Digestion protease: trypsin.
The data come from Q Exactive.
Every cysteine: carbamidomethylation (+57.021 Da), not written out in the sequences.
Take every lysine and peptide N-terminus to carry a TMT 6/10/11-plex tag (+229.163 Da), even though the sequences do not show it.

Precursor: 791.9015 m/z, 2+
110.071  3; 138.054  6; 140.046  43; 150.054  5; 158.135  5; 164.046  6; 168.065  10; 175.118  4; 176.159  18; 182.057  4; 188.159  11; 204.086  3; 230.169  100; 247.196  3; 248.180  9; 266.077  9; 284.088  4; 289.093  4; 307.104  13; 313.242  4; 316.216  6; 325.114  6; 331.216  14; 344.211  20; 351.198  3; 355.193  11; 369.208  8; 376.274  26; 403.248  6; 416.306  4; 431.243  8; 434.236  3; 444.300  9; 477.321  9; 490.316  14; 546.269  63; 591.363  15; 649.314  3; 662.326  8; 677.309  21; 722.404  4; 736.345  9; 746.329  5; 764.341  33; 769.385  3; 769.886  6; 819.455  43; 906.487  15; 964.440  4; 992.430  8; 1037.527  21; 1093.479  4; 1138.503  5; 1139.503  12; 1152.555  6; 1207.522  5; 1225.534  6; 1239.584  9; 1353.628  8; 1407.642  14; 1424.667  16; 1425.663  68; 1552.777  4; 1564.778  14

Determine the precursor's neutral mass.
1581.788 Da, which is the difference m/z − 1.00728 multiplied by 2.

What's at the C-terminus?
Residue: lysine (K).

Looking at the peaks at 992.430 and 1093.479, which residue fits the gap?
A residue mass of 101.048, that of threonine (T), matches the observed gap of 101.049.

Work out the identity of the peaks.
{"230.169": "cleaved tag", "546.269": "b3", "819.455": "y5", "764.341": "b5", "376.274": "y1", "1037.527": "y7", "677.309": "b4", "344.211": "b1", "906.487": "y6", "591.363": "y3", "490.316": "y2", "736.345": "a5", "1239.584": "y9", "431.243": "b2", "992.430": "b7", "316.216": "a1", "1152.555": "y8", "403.248": "a2", "1207.522": "b9", "746.329": "b5-H2O", "964.440": "a7", "1093.479": "b8", "722.404": "y4", "649.314": "a4"}

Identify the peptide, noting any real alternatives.
NSDMSPMTNK
Confidence: 99%
Next best: none

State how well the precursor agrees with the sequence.
The error is -0.8 ppm relative to the theoretical m/z of 791.9021.

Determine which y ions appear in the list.
y1, y2, y3, y4, y5, y6, y7, y8 and y9.